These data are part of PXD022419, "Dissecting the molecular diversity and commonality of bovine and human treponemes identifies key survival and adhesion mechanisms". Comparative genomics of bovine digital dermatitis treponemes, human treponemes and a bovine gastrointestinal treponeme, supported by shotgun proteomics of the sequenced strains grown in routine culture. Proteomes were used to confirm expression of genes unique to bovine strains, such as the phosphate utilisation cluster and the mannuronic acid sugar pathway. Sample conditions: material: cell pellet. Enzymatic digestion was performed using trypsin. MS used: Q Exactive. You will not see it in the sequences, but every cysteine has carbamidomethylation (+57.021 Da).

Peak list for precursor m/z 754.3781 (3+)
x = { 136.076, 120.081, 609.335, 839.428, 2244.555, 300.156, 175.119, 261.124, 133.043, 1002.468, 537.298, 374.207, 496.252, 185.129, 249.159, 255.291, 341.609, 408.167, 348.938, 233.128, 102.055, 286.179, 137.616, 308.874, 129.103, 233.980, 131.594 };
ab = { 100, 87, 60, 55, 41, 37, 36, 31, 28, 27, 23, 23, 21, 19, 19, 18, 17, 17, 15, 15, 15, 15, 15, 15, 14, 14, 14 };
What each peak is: 175.119 -> y1 +R; 496.252 -> y4 +GYT; 609.335 -> y5 +L; 839.428 -> y7 +TE; 185.129 -> b2 +LA; 300.156 -> b3 +D; 233.128 -> internal-PY-28; 261.124 -> internal-PY; 374.207 -> internal-LPY; 102.055 -> imm. E; 133.043 -> imm. C(cam); 136.076 -> imm. Y
Peptide matches:
1. LADLPYIEALCYTELGYTR, probability 0.90
Molecular formula: C103H157N23O32S
Monoisotopic mass: 2260.1086 Da
Explained intensity: 56%
Cleavages seen: 6 of 18
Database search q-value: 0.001
Neutral mass: 2260.112 Da
Order not shown by the fragments: L1-A2, L4-Y12, T13-E14, G16-T18